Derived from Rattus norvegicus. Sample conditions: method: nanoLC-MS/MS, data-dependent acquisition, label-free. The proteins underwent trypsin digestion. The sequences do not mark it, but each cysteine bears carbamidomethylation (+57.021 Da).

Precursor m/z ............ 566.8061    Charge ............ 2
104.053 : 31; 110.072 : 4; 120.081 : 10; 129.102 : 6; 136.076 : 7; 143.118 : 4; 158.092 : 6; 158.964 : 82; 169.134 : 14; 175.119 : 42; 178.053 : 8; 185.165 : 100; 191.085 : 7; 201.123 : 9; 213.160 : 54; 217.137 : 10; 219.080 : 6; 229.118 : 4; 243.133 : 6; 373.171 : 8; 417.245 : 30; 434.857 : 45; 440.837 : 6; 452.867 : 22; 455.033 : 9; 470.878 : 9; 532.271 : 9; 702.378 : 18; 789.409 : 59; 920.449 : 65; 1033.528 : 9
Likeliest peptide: VLMSGLDLER
Match probability: 99%
Mass error: +1.6 ppm
Share of listed intensity explained: 66%
Cleavages seen: 7 of 9
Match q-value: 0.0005
Species: Rattus norvegicus
Measured neutral mass: 1131.598 Da
Annotated peaks: 185.165 [a2] | 920.449 [y8] | 789.409 [y7] | 213.160 [b2] | 175.119 [y1] | 104.053 [imm(M)] | 417.245 [y3] | 702.378 [y6] | 532.271 [y4] | 1033.528 [y9] | 201.123 [LD-CO internal] | 373.171 [SGLD internal] | 191.085 [MS-CO internal] | 158.092 [y1-NH3] | 243.133 [LE internal] | 219.080 [MS internal] | 229.118 [LD internal]